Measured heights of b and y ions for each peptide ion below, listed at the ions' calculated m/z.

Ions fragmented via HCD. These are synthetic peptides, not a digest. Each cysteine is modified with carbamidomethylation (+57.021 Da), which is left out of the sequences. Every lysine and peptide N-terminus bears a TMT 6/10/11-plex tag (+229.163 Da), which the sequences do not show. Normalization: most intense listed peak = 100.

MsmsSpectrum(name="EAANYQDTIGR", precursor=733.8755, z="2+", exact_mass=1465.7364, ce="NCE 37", Mz=np.array([175.119, 232.140, 345.224, 359.213, 430.250, 446.272, 501.287, 561.299, 615.330, 689.358, 778.393, 852.421, 906.452, 966.464, 1021.479, 1037.501, 1108.538, 1122.526, 1235.611, 1292.632]), intensity=np.array([39, 12, 9, 44, 32, 100, 38, 8, 82, 8, 39, 17, 19, 16, 66, 27, 58, 22, 5, 21]), annotation=["y1", "y2", "y3", "b1", "b2", "y4", "b3", "y5", "b4", "y6", "b5", "y7", "b6", "y8", "b7", "y9", "y10", "b8", "b9", "b10"])

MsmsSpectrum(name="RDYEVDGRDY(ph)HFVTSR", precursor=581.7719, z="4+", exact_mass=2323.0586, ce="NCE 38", Mz=np.array([175.119, 193.639, 251.153, 262.151, 332.684, 363.199, 373.701, 397.206, 407.546, 439.863, 445.888, 446.740, 462.267, 495.216, 501.298, 504.253, 526.898, 572.584, 609.336, 610.815, 621.607, 659.290, 668.328, 716.804, 717.323, 766.338, 793.404, 858.372, 912.391, 989.424, 1007.500]), intensity=np.array([62, 13, 79, 15, 5, 58, 7, 34, 6, 10, 25, 8, 74, 13, 5, 100, 7, 30, 58, 11, 6, 53, 17, 9, 20, 10, 8, 8, 7, 8, 8]), annotation=["y1", "b1 2+", "b2 2+", "y2", "b3 2+", "y3", "y6 2+", "b4 2+", "b8 3+", "y10 3+", "b9 3+", "b5 2+", "y4", "y7 2+", "b2", "b6 2+", "b10 3+", "b11 3+", "y5", "b8 2+", "b12 3+", "y10 2+", "b9 2+", "y11 2+", "b15 3+", "y12 2+", "b4", "b11 2+", "y14 2+", "y7", "b6"])

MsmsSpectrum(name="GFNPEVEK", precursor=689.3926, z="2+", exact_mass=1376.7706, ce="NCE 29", Mz=np.array([287.192, 376.276, 434.260, 505.318, 548.303, 604.387, 645.356, 733.429, 774.398, 830.482, 873.467, 944.525, 1002.509, 1091.593]), intensity=np.array([15, 40, 34, 25, 100, 32, 3, 5, 27, 94, 24, 24, 34, 13]), annotation=["b1", "y1", "b2", "y2", "b3", "y3", "b4", "y4", "b5", "y5", "b6", "y6", "b7", "y7"])

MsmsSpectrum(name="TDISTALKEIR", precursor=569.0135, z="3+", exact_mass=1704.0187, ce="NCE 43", Mz=np.array([175.119, 288.203, 331.218, 387.755, 417.246, 444.297, 446.245, 479.816, 530.340, 559.329, 573.856, 630.398, 644.897, 646.361, 687.911, 709.419, 747.409, 765.961, 818.446, 887.588, 931.530, 958.625, 1059.672, 1146.704]), intensity=np.array([74, 100, 11, 2, 5, 2, 78, 5, 4, 19, 8, 24, 21, 13, 9, 26, 12, 8, 12, 2, 7, 4, 4, 7]), annotation=["y1", "y2", "b1", "y4 2+", "y3", "y5 2+", "b2", "y6 2+", "y7 2+", "b3", "y8 2+", "y9 2+", "b8 2+", "b4", "y10 2+", "b9 2+", "b5", "b10 2+", "b6", "y5", "b7", "y6", "y7", "y8"])

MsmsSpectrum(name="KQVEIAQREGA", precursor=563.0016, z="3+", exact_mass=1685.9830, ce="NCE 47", Mz=np.array([147.076, 276.119, 294.218, 358.247, 407.781, 432.220, 472.302, 528.845, 560.279, 564.363, 587.428, 628.392, 631.316, 715.487, 744.400, 873.442, 943.598, 972.511, 1056.682, 1100.569]), intensity=np.array([12, 1, 21, 39, 23, 8, 100, 24, 8, 12, 5, 6, 13, 3, 14, 7, 5, 5, 1, 5]), annotation=["y2", "y3", "b1 2+", "b2 2+", "b3 2+", "y4", "b4 2+", "b5 2+", "y5", "b6 2+", "b1", "b7 2+", "y6", "b2", "y7", "y8", "b4", "y9", "b5", "y10"])

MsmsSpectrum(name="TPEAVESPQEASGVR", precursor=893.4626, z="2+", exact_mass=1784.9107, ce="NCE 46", Mz=np.array([175.119, 274.187, 331.218, 418.241, 489.278, 557.313, 618.321, 628.350, 727.419, 746.379, 843.432, 856.461, 930.464, 943.493, 1059.506, 1158.575, 1229.612, 1358.655, 1455.707]), intensity=np.array([86, 7, 100, 16, 51, 51, 10, 61, 27, 5, 30, 23, 30, 11, 9, 5, 11, 3, 11]), annotation=["y1", "y2", "b1", "y4", "y5", "b3", "y6", "b4", "b5", "y7", "y8", "b6", "y9", "b7", "y10", "y11", "y12", "y13", "y14"])